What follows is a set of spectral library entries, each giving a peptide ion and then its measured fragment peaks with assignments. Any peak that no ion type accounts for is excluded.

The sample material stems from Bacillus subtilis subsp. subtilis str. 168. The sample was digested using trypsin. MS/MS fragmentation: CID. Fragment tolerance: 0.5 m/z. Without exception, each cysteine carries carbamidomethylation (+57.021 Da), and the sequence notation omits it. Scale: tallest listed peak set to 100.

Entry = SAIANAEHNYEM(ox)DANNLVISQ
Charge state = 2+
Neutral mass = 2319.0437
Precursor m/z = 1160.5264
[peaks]
	446.27 5 [y4+]
	881.68 19 [b16++]
	908.28 9 [b9+]
	938.19 100 [b17++]
	956.49 8 [y9-NH3+]
	957.65 6 [y9-NH3+ M+1]
	973.74 5 [y9+]
	987.68 91 [b18++]
	1044.24 61 [b19++]
	1071.63 9 [b10+]
	1087.82 23 [b20++]
	1120.48 9 [y10+]
	1200.66 8 [b11+]
	1201.65 6 [b11+ M+1]
	1249.48 5 [y11+]
	1347.68 11 [b12+]
	1348.67 7 [b12+ M+1]
	1462.66 7 [b13+]
	1533.83 19 [b14+]
	1534.77 9 [b14+ M+1]
	1647.85 7 [b15+]
	1648.70 7 [b15+ M+1]
	1761.77 6 [b16+]
	1874.83 14 [b17+]
	1875.85 15 [b17+ M+1]
	1973.85 18 [b18+]
	1974.88 16 [b18+ M+1]
Probability: 99%

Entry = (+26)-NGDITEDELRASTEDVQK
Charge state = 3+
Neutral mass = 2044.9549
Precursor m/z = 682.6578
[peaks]
	313.10 16 [b3+]
	426.26 4 [b4+]
	517.41 3 [y9++]
	527.30 2 [b5+]
	573.90 5 [y10++]
	664.72 10 [b12++]
	695.93 4 [y12++]
	719.41 3 [y6+]
	760.61 18 [y13++]
	806.42 2 [y7+]
	811.13 100 [y14++]
	867.66 39 [y15++]
	925.18 7 [y16++]
Probability: 85%